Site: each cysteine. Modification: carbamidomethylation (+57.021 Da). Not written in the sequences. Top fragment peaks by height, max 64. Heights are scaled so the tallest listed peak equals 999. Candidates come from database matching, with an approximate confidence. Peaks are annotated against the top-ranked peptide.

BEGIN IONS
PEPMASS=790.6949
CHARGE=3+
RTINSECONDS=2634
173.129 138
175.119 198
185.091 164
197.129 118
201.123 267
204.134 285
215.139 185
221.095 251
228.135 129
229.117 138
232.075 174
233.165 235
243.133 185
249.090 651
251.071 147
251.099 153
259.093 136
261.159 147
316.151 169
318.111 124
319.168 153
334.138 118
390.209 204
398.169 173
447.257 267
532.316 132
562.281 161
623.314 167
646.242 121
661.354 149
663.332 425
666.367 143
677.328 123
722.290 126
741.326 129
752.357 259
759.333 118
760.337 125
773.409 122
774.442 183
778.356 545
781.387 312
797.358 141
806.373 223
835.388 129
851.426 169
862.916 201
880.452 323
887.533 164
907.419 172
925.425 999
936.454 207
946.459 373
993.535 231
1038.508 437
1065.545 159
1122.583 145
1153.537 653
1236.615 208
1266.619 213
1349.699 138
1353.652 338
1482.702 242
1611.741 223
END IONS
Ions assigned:
173.129 internal SL-CO
185.091 b2-CH4SO
201.123 internal SL
204.134 y2
215.139 internal IE-CO
221.095 a2
229.117 internal LD
233.165 internal FI-CO
243.133 internal IE
249.090 b2
259.093 internal EE
261.159 internal FI
316.151 internal SLD
318.111 b3-H2O
398.169 internal SYF
447.257 y4
562.281 y5
663.332 y6
677.328 y12++
741.326 b6-H2O
759.333 b6
778.356 y7
797.358 y14-H2O++
806.373 y14++
862.916 y15++
907.419 y8-H2O
925.425 y8
936.454 y16++
1038.508 y9
1153.537 y10
1266.619 y11
1353.652 y12
1482.702 y13
1611.741 y14
Hits:
1) M[Oxidation]TSYFIEESLDIFDTDKDGK, probability 0.99
Elemental formula: C104H156N22O39S; Monoisotopic mass: 2369.0621 Da; Mass error: +0.3 ppm; Bonds covered: 15 of 19; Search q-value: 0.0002; Protein match: Reticulocalbin-3 (PMEA_00018689, A0AAU9X7F0); Position in protein: 190-209; Measured neutral mass: 2369.063 Da

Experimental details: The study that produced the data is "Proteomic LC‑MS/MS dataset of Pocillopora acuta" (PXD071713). The sample is from Pocillopora acuta. Sample conditions: material: whole larvae (pool of 10); time: planula larva. Enzyme: trypsin. Instrument and fragmentation method: Q Exactive HF, HCD.